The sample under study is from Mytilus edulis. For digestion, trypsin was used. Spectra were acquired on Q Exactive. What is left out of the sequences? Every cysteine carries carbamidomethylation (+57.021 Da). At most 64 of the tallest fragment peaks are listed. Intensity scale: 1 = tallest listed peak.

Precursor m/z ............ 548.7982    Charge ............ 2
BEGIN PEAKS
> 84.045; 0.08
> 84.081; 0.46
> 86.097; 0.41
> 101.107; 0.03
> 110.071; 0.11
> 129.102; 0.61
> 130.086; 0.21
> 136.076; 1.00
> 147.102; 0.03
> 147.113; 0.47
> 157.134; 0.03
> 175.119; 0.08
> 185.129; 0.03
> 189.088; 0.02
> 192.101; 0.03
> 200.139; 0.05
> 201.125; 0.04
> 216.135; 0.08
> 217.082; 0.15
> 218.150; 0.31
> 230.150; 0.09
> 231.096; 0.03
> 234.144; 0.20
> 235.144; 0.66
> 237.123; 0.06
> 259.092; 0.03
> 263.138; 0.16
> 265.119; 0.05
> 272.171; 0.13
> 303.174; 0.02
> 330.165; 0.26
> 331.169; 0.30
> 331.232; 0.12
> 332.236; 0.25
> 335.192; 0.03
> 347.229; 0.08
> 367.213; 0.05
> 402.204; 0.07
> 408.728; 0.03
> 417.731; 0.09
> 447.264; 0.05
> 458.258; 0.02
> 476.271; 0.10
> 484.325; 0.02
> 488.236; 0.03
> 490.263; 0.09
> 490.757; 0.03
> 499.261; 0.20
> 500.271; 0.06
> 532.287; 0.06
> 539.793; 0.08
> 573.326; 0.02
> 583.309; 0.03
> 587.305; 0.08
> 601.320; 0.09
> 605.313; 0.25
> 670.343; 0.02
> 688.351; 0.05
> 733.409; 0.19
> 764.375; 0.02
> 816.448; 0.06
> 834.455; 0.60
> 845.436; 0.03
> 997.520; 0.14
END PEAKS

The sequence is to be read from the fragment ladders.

The 2+ precursor ion, m/z 548.7982, has neutral mass 1095.582 Da.

The y ladder begins at 19.018 (water plus a proton) and is read from the C-terminus:
y1 147.113: +128.095 = K
y2 234.144: +87.031 = S
y3 347.229: +113.085 = L/I
y4 476.271: +129.042 = E
y5 605.313: +129.042 = E
y6 733.409: +128.096 = K
y7 834.455: +101.046 = T
y8 997.520: +163.065 = Y
Remainder from the last y ion to MH+: 99.07 = V

Peptide matched to the spectrum: VYTKEELSK, computed mass 1095.581 Da. These steps cannot tell L from I.

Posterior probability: 99%
Peaks accounted for: {"136.08": "immonium Y", "235.14": "a2", "129.10": "y1-H2O", "834.46": "y7", "147.11": "y1", "84.08": "immonium K-NH3", "86.10": "immonium L/I", "330.17": "internal ELS", "605.31": "y5", "130.09": "y1-NH3", "234.14": "y2", "499.26": "y8++", "733.41": "y6", "263.14": "b2", "997.52": "y8", "476.27": "y4", "230.15": "internal TK", "417.73": "y7++", "490.26": "y8-H2O++", "347.23": "y3", "587.31": "y5-H2O", "539.79": "p-H2O++", "216.14": "y2-H2O", "84.05": "immonium E-H2O", "816.45": "y7-H2O", "500.27": "internal KEEL", "237.12": "internal YT-CO", "265.12": "internal YT", "201.13": "internal LS", "259.09": "internal EE", "408.73": "y7-H2O++", "101.11": "immonium K", "488.24": "internal TKEE", "845.44": "b7-H2O", "231.10": "internal EE-CO", "458.26": "y4-H2O"}